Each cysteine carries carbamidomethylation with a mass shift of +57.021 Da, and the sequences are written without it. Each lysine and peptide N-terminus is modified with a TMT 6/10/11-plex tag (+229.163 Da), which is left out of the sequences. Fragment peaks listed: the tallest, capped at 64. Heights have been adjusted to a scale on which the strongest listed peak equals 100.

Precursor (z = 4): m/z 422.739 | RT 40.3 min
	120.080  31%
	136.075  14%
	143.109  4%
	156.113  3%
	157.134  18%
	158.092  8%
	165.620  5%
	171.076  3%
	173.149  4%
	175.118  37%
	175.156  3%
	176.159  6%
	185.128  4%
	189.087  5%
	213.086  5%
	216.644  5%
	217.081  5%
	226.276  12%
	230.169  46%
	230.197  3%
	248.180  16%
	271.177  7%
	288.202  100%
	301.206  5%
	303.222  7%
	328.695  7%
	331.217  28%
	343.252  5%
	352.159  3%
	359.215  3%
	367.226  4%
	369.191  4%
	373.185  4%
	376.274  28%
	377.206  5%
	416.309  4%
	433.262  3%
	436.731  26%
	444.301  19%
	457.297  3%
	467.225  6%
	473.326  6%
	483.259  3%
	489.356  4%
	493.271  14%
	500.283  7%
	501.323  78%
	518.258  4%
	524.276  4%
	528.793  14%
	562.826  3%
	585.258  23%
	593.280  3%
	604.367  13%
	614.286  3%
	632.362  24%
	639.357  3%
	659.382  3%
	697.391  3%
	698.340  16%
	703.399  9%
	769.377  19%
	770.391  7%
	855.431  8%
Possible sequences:
- TLGMAISERPDLR - firm, 99%
Chemical formula: C69[13C]4H127N20[15N]O22S
Intensity explained: 65%
Backbone bonds with an ion: 10 of 12
From protein: RRP12-like protein (RRP12, Q5JTH9)
Residues: 646-658
Order not shown by the fragments: S7-E8, P10-D11
Annotation:
	120.080  31% [n/a]
	136.075  14% [n/a]
	143.109  4% [n/a]
	156.113  3% [n/a]
	157.134  18% [int. AI-28]
	158.092  8% [y1-17]
	165.620  5% [n/a]
	171.076  3% [n/a]
	173.149  4% [n/a]
	175.118  37% [y1]
	175.156  3% [n/a]
	176.159  6% [n/a]
	185.128  4% [int. AI]
	189.087  5% [int. SE-28]
	213.086  5% [int. PD]
	216.644  5% [n/a]
	217.081  5% [int. SE]
	226.276  12% [n/a]
	230.169  46% [cleaved tag]
	230.197  3% [n/a]
	248.180  16% [n/a]
	271.177  7% [y2-17]
	288.202  100% [y2]
	301.206  5% [n/a]
	303.222  7% [a1]
	328.695  7% [y5^2]
	331.217  28% [b1]
	343.252  5% [n/a]
	352.159  3% [n/a]
	359.215  3% [n/a]
	367.226  4% [n/a]
	369.191  4% [n/a]
	373.185  4% [int. SER]
	376.274  28% [n/a]
	377.206  5% [n/a]
	416.309  4% [a2]
	433.262  3% [n/a]
	436.731  26% [y7^2]
	444.301  19% [b2]
	457.297  3% [n/a]
	467.225  6% [n/a]
	473.326  6% [a3]
	483.259  3% [y4-17]
	489.356  4% [n/a]
	493.271  14% [y8^2]
	500.283  7% [y4]
	501.323  78% [b3]
	518.258  4% [n/a]
	524.276  4% [n/a]
	528.793  14% [y9^2]
	562.826  3% [n/a]
	585.258  23% [n/a]
	593.280  3% [n/a]
	604.367  13% [a4]
	614.286  3% [n/a]
	632.362  24% [b4]
	639.357  3% [y5-17]
	659.382  3% [n/a]
	697.391  3% [n/a]
	698.340  16% [n/a]
	703.399  9% [b5]
	769.377  19% [n/a]
	770.391  7% [n/a]
	855.431  8% [y7-17]

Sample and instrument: Sampled organism(s): Homo sapiens. Conditions of this sample: strain: SaOS-2; material: osteosarcoma cells; tmt mix: MST4 overexpression and empty vector control, three replicates each. The proteins underwent trypsin digestion. MS/MS on Orbitrap Fusion, fragmentation by HCD.